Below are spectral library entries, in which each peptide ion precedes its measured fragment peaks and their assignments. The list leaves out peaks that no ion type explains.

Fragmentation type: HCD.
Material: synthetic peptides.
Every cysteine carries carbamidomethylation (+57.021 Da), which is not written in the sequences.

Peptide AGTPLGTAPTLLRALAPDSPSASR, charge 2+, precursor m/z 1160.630
158.091: 4 y1-NH3, 175.119: 16 y1, 183.149: 11 internal PL-CO, 185.091: 2 internal SP, 211.144: 6 internal PL, 212.102: 3 b3-H2O,
230.112: 4 b3, 245.123: 3 y2-NH3, 262.150: 2 y2, 268.165: 7 internal PLG, 294.180: 3 internal TPL-H2O, 309.154: 4 b4-H2O,
312.191: 3 internal TPL, 343.161: 4 internal SPSA, 369.215: 4 internal GTPL, 412.253: 3 a5, 422.242: 7 b5-H2O, 440.246: 3 b5,
479.260: 3 b6-H2O, 500.244: 5 y5-NH3, 517.273: 10 y5, 580.309: 3 b7-H2O, 586.291: 9 y6-H2O, 587.282: 7 y6-NH3,
604.304: 100 y6, 651.344: 4 b8-H2O, 799.353: 3 y8-NH3, 816.384: 11 y8, 826.458: 4 y16++, 861.973: 3 y17++,
887.424: 7 y9, 1000.491: 4 y10, 1046.078: 3 y21++, 1046.578: 5 y21++ 13C, 1071.533: 7 y11, 1151.635: 6 precursor-H2O++,
1210.611: 4 y12-NH3, 1323.701: 2 y13-NH3, 1634.889: 7 y16-NH3, 1635.882: 8 y16-NH3 13C, 1716.957: 20 b18
Certainty: firm

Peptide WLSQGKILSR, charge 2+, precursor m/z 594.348
159.092: 30 immonium W, 175.119: 19 y1, 186.124: 5 internal GK, 216.098: 7 internal SQ, 245.124: 3 y2-NH3, 262.151: 10 y2,
272.176: 61 a2, 300.170: 12 b2, 375.235: 13 y3, 387.201: 5 b3, 392.244: 4 y7-H2O++, 392.738: 5 y7-NH3++,
444.767: 24 y8++, 488.320: 19 y4, 492.304: 3 y9-H2O++, 501.309: 11 y9++, 585.836: 6 precursor-NH3++, 616.414: 6 y5,
673.436: 40 y6, 784.467: 4 y7-NH3, 801.497: 17 y7, 870.512: 5 y8-H2O, 871.502: 10 y8-NH3, 888.527: 100 y8,
1001.613: 16 y9
Certainty: firm

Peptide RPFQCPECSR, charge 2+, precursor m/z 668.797
112.087: 14 immonium R-NH3, 120.080: 3 immonium F, 133.043: 10 immonium C(cam), 157.108: 18 y1-H2O, 158.092: 10 y1-NH3, 175.119: 22 y1,
227.101: 7 internal PE, 237.133: 6 b2-NH3, 245.126: 11 y2-NH3, 248.069: 4 internal CS, 254.160: 6 b2, 262.149: 5 y2,
373.186: 4 internal PFQ, 387.134: 6 internal CPE, 405.155: 11 y3-NH3, 422.181: 16 y3, 512.265: 4 b4-NH3, 529.289: 10 b4,
590.744: 4 y9++, 630.270: 6 y5-H2O, 631.249: 7 y5-NH3, 648.276: 19 y5, 659.792: 34 precursor-H2O++, 660.285: 100 precursor-NH3++,
661.324: 11 a5, 672.295: 10 b5-NH3, 689.321: 19 b5, 808.308: 12 y6, 887.425: 10 a7, 897.395: 3 b7-H2O,
898.394: 13 b7-NH3, 915.416: 21 b7, 919.341: 5 y7-NH3, 936.370: 12 y7, 1075.451: 5 b8, 1083.439: 11 y8,
1134.483: 7 a9, 1145.440: 3 b9-NH3, 1162.485: 5 b9, 1163.465: 9 y9-NH3, 1180.488: 37 y9
Certainty: firm